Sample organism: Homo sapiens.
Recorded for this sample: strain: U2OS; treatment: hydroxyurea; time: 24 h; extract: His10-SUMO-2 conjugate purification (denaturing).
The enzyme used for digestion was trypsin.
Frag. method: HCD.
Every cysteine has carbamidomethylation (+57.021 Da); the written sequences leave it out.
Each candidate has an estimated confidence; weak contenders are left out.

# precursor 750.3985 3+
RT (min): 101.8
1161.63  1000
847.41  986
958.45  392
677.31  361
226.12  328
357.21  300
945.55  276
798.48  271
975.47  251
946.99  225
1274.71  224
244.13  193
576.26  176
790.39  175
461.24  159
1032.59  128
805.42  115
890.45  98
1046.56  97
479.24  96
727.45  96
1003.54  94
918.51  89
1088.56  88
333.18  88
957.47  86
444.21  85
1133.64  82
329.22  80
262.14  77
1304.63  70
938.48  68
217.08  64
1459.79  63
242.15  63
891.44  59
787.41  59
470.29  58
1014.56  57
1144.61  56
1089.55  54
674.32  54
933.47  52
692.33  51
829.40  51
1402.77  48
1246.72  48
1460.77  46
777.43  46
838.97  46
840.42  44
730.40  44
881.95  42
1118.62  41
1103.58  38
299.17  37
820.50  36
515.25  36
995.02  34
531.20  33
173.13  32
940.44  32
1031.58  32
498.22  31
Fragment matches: 217.08 (int(SE)) | 226.12 (b2-H2O) | 242.15 (int(IQ)) | 244.13 (b2) | 262.14 (y2) | 299.17 (int(IQG)) | 329.22 (a3) | 333.18 (y3) | 357.21 (b3) | 444.21 (y4-NH3) | 461.24 (y4) | 470.29 (b4) | 479.24 (y9-H2O^2) | 576.26 (y5) | 677.31 (y6) | 727.45 (b6) | 730.40 (b13^2) | 790.39 (y7) | 798.48 (b7) | 829.40 (y8-H2O) | 847.41 (y8) | 890.45 (y16^2) | 938.48 (y17-NH3^2) | 945.55 (b8) | 946.99 (y17^2) | 957.47 (y9-H2O) | 958.45 (y9-NH3) | 975.47 (y9) | 995.02 (y18-NH3^2) | 1003.54 (y18^2) | 1014.56 (b9-H2O) | 1032.59 (b9) | 1088.56 (y10) | 1133.64 (a10) | 1144.61 (b10-NH3) | 1161.63 (b10) | 1246.72 (a11) | 1274.71 (b11) | 1304.63 (y12) | 1402.77 (b12) | 1459.79 (b13)
Possible sequences:
1) [Carbamyl]-SLILTRAFSEIQGLTDQADK: 99%
Modifications: carbamylation on the N-terminus | Calculated mass: 2248.1699 Da | Matched intensity: 86% | Bond coverage: 16 of 19 | Source protein: MAX gene-associated protein (MGA, Q8IWI9) | Precursor neutral mass: 2248.174 Da | Residues the ladder does not order: S1-L2, T5-R6, D19-K20